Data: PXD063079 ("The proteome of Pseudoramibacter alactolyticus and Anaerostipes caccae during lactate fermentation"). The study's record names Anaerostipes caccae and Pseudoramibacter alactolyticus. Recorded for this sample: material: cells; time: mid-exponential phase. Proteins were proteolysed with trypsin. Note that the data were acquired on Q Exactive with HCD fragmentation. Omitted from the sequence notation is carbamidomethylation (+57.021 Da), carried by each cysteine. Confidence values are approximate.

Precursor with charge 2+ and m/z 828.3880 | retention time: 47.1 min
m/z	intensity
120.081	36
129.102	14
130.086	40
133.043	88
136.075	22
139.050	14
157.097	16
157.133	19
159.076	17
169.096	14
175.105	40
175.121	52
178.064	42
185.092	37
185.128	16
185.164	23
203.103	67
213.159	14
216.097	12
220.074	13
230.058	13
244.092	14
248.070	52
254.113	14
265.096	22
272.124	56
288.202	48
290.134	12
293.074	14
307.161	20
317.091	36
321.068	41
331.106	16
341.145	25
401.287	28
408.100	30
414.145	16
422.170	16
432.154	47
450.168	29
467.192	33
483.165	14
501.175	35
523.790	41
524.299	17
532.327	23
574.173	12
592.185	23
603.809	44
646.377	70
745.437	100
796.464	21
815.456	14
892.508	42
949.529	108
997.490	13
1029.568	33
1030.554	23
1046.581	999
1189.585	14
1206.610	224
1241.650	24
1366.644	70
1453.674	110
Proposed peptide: TTSCCPGFVNMILR
Conf.: 99%
Mods: only the fixed ones
Chemical formula: C69H114N20O21S3
Theoretical neutral mass: 1654.7630 Da
Error: -0.9 ppm
Bond coverage: 11 of 13
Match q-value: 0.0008
Species: Pseudoramibacter alactolyticus
Neutral mass: 1654.761 Da
Order taken from the database: V9-N10
Peak annotations: 175.121 [y1]; 288.202 [y2]; 401.287 [y3]; 532.327 [y4]; 745.437 [y6]; 892.508 [y7]; 949.529 [y8]; 1046.581 [y9]; 523.790 [y9^2]; 1206.610 [y10]; 603.809 [y10^2]; 1366.644 [y11]; 1453.674 [y12]; 203.103 [b2]; 290.134 [b3]; 450.168 [b4]; 1189.585 [y10-NH3]; 185.092 [b2-H2O]; 272.124 [b3-H2O]; 432.154 [b4-H2O]; 592.185 [b5-H2O]; 175.105 [a2]; 422.170 [a4]; 220.074 [internal-SC-CO]; 230.058 [internal-SC-H2O]; 248.070 [internal-SC]; 293.074 [internal-CC-CO]; 321.068 [internal-CC]; 408.100 [internal-SCC]; 120.081 [Imm-F]; 133.043 [Imm-C(cam)]